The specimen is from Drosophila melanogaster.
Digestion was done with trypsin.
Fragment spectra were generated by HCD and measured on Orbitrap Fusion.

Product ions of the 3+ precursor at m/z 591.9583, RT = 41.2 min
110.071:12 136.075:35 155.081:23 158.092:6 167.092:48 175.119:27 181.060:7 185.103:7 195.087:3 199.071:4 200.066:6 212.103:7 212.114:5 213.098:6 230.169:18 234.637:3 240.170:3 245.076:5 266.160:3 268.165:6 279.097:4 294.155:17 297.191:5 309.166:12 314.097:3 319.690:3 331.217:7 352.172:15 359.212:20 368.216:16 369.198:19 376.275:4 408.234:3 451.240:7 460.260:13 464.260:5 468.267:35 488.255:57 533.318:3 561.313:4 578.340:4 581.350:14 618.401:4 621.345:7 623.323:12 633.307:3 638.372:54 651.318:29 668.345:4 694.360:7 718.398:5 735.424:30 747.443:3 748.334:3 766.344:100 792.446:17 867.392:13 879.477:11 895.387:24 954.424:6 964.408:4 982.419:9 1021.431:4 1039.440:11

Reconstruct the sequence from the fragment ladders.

The 3+ precursor at m/z 591.9583 corresponds to a neutral mass of 1772.853 Da.

Starting from water plus a proton (19.018), the y series reads from the C-terminus:
y1 175.119: +156.101 = R
y2 369.198: +194.079 = H(+57.02)
y3 468.267: +99.069 = V
y4 581.350: +113.083 = L/I
y5 638.372: +57.022 = G
y6 735.424: +97.052 = P
y7 792.446: +57.022 = G
y8 879.477: +87.031 = S
Delta (MH+ - last y): 894.38 = a gap, not read here

From a start of one proton (1.007), the b ions read from the N-terminal end:
b1 359.212: +358.205 = E with the terminal +229.16
b2 488.255: +129.043 = E
b3 651.318: +163.063 = Y
b4 766.344: +115.026 = D
b5 895.387: +129.043 = E
b6 982.419: +87.032 = S
b7 1039.440: +57.021 = G

Calculated mass 1772.853 Da; matched peptide [TMT6plex]-EEYDESGPGIVH[Carbamidomethyl]R. The masses do not tell L from I, so that choice is not read from the ladders.

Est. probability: 0.90
Marked peaks:
y1 175.119
y2 369.198
y2++ 185.103
y3 468.267
y3++ 234.637
y4 581.350
y5 638.372
y5++ 319.690
y6 735.424
y6++ 368.216
y7 792.446
y8 879.477
b1 359.212
b2 488.255
b3 651.318
b4 766.344
b5 895.387
b6 982.419
b7 1039.440
y1-NH3 158.092
y2-NH3 352.172
y3-NH3 451.240
y5-NH3 621.345
y6-NH3 718.398
b3-H2O 633.307
b4-H2O 748.334
b6-H2O 964.408
b7-H2O 1021.431
a1 331.217
a2 460.260
a3 623.323
a5 867.392
a6 954.424
int. GP 155.081
int. GPG 212.103
int. DE 245.076
int. VH[Carbamidomethyl]-CO 266.160
int. PGI 268.165
int. YD 279.097
int. VH[Carbamidomethyl] 294.155
int. GIVH[Carbamidomethyl] 464.260
int. PGIVH[Carbamidomethyl] 561.313
imm H 110.071
imm Y 136.075
whole tag 230.169